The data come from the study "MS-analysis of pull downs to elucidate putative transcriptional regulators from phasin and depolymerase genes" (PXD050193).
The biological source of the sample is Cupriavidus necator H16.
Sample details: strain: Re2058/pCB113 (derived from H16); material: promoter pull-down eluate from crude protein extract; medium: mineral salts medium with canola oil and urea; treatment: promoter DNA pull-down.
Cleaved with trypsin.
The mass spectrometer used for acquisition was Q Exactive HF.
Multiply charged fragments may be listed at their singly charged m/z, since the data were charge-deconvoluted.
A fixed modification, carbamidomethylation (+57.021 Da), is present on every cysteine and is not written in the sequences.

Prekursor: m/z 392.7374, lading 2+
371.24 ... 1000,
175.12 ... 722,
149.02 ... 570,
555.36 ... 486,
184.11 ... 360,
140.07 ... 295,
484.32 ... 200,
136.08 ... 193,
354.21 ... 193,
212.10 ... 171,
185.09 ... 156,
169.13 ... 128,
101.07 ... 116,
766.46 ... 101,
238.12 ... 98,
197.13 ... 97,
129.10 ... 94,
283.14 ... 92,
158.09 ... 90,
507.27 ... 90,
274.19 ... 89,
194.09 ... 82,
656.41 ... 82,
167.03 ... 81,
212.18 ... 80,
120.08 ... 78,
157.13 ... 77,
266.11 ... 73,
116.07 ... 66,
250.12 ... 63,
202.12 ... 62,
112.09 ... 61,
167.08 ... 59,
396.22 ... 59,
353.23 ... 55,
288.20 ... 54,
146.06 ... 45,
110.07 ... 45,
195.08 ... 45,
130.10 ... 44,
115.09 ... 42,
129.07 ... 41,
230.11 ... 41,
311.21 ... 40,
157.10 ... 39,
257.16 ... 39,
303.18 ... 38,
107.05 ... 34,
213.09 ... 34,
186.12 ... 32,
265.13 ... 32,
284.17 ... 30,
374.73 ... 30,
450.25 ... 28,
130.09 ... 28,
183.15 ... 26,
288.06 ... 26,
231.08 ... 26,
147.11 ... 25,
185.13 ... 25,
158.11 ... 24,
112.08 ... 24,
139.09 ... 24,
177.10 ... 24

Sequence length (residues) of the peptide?
Residue count: 7.

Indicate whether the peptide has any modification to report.
The answer is no.

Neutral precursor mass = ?
783.460 Da, from (m/z − 1.00728) × 2.

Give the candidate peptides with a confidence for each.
{"QTALPVR": "confident, 99%"}

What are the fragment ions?
101.07 = a1, 112.09 = Imm-R-17, 157.13 = AL-28 internal, 158.09 = y1-17, 169.13 = PV-28 internal, 175.12 = y1, 185.13 = AL internal, 197.13 = PV internal, 202.12 = a2, 212.10 = b2-18, 213.09 = b2-17, 230.11 = b2, 257.16 = y2-17, 274.19 = y2, 283.14 = b3-18, 353.23 = y3-18, 354.21 = y3-17, 371.24 = y3, 396.22 = b4-18, 484.32 = y4, 555.36 = y5, 656.41 = y6

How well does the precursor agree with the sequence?
By calculation the m/z is 392.7374, which means an error of -0.1 ppm.

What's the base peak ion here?
The ion y3 accounts for m/z 371.24: the last 3 residues (PVR), charge 1+.